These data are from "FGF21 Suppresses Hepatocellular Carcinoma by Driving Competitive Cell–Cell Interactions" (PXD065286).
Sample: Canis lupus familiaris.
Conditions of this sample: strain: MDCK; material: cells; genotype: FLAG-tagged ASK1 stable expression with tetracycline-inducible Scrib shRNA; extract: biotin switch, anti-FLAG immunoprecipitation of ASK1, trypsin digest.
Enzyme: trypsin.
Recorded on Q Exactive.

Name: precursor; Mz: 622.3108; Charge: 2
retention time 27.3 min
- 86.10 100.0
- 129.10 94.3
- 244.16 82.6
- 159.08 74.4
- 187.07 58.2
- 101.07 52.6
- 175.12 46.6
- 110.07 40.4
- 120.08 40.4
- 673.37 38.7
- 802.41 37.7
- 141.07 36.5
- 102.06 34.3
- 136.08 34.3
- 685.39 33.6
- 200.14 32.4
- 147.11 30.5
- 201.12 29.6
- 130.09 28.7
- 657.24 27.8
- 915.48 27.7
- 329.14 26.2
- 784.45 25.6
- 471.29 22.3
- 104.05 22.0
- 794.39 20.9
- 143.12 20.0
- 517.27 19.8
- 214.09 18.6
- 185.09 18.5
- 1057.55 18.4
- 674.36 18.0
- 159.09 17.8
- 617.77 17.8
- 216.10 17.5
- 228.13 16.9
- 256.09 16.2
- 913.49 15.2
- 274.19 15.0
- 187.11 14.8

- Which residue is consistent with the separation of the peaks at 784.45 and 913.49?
  The match is glutamate (E): gap 129.04, residue mass 129.04.

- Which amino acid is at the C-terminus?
  It is lysine (K).

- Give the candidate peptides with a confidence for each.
  - GEGSEVDVNLPK (almost certain, 99%)

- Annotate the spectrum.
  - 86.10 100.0 immonium L/I
- 129.10 94.3 y1-H2O
- 244.16 82.6 y2
- 159.08 74.4 a2
- 187.07 58.2 b2
- 101.07 52.6 ?
- 175.12 46.6 ?
- 110.07 40.4 ?
- 120.08 40.4 ?
- 673.37 38.7 ?
- 802.41 37.7 ?
- 141.07 36.5 ?
- 102.06 34.3 immonium E
- 136.08 34.3 ?
- 685.39 33.6 y6
- 200.14 32.4 ?
- 147.11 30.5 y1
- 201.12 29.6 ?
- 130.09 28.7 y1-NH3
- 657.24 27.8 ?
- 915.48 27.7 ?
- 329.14 26.2 int. DVN
- 784.45 25.6 y7
- 471.29 22.3 y4
- 104.05 22.0 ?
- 794.39 20.9 ?
- 143.12 20.0 ?
- 517.27 19.8 ?
- 214.09 18.6 ?
- 185.09 18.5 ?
- 1057.55 18.4 y10
- 674.36 18.0 ?
- 159.09 17.8 ?
- 617.77 17.8 ?
- 216.10 17.5 a3
- 228.13 16.9 ?
- 256.09 16.2 ?
- 913.49 15.2 y8
- 274.19 15.0 ?
- 187.11 14.8 ?

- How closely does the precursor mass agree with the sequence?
  Since the calculated m/z is 622.3119, the error works out to -1.7 ppm.